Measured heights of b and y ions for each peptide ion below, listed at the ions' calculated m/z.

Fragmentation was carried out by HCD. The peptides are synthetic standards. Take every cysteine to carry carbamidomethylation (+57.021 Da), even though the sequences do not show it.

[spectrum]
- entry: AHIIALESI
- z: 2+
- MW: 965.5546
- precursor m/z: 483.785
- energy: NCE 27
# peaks
110.071 / 2 immonium H
132.102 / 42 y1
209.103 / 22 b2
219.134 / 100 y2
322.187 / 35 b3
348.177 / 3 y3
374.721 / 3 b7(2+)
418.237 / 3 b8(2+)
435.271 / 23 b4
506.309 / 60 b5
619.393 / 56 b6
748.435 / 48 b7
835.467 / 15 b8

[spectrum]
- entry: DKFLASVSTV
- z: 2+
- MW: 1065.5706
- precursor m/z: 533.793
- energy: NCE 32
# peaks
118.086 / 52 y1
219.134 / 100 y2
244.129 / 28 b2
306.166 / 28 y3
331.679 / 3 b6(2+)
381.213 / 2 b7(2+)
391.198 / 26 b3
405.234 / 2 y4
424.729 / 4 b8(2+)
476.279 / 10 y9(2+)
492.266 / 5 y5
504.282 / 34 b4
563.304 / 5 y6
575.319 / 54 b5
662.351 / 48 b6
676.388 / 2 y7
761.419 / 31 b7
848.451 / 11 b8
949.499 / 6 b9

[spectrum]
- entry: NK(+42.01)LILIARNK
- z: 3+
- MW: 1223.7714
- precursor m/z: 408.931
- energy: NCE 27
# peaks
147.113 / 3 y1
244.651 / 4 y4(2+)
261.156 / 3 y2
285.156 / 74 b2
301.193 / 22 y5(2+)
357.735 / 63 y6(2+)
398.240 / 31 b3
414.277 / 98 y7(2+)
417.257 / 9 y3
470.819 / 100 y8(2+)
488.294 / 91 y4
511.324 / 36 b4
555.872 / 40 y9(2+)
601.378 / 94 y5
624.408 / 10 b5
714.462 / 100 y6
827.546 / 18 y7

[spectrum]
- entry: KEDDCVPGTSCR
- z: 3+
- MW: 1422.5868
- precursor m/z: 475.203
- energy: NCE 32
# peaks
175.119 / 6 y1
258.145 / 3 b2
335.150 / 2 y2
339.155 / 49 y6(2+)
373.172 / 7 b3
422.182 / 6 y3
488.199 / 12 b4
523.229 / 11 y4
580.251 / 41 y5
648.229 / 35 b5
677.304 / 100 y6
747.298 / 11 b6

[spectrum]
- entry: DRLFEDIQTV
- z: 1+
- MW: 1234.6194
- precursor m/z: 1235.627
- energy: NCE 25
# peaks
272.135 / 3 b2
347.193 / 2 y3
385.219 / 3 b3
661.330 / 15 b5
776.357 / 100 b6
889.441 / 6 b7
1017.500 / 3 b8
1118.548 / 6 b9
1120.600 / 90 y9